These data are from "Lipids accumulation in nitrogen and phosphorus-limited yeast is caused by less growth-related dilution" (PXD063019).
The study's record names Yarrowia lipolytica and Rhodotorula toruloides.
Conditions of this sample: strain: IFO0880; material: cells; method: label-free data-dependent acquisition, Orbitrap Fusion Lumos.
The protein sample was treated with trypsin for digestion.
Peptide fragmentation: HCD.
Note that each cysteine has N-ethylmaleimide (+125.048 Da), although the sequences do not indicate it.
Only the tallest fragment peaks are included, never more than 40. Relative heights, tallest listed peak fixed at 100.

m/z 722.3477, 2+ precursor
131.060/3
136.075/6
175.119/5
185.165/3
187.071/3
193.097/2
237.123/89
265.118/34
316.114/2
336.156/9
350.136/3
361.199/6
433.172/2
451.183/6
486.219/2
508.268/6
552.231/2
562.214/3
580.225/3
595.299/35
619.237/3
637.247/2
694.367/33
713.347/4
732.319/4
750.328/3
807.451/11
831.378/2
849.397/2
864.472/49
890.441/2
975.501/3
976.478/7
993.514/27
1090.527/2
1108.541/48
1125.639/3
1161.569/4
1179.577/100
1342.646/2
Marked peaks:
ion	m/z
y1 +R	175.12
y2 +W	361.20
y3 +F	508.27
y4 +S	595.30
y5 +V	694.37
y6 +L	807.45
y7 +G	864.47
y8 +E	993.51
y9 +D	1108.54
y10 +A	1179.58
y11 +Y	1342.65
b2 +TY	265.12
b3 +A	336.16
b4 +D	451.18
b5 +E	580.23
b6 +G	637.25
b7 +L	750.33
b8 +V	849.40
y8-H2O	975.50
y9-H2O	1090.53
y10-H2O	1161.57
b4-H2O	433.17
b5-H2O	562.21
b6-H2O	619.24
b7-H2O	732.32
a2	237.12
a5	552.23
p-H2O++	713.35
AD internal	187.07
ADE internal	316.11
YAD internal	350.14
imm Y	136.08
Proposed peptide: TYADEGLVSFWR
Reliability: almost certain, 99%
Mods: none
Elemental formula: C67H94N16O20
Matched intensity: 96%
Cleavages seen: 11 of 11
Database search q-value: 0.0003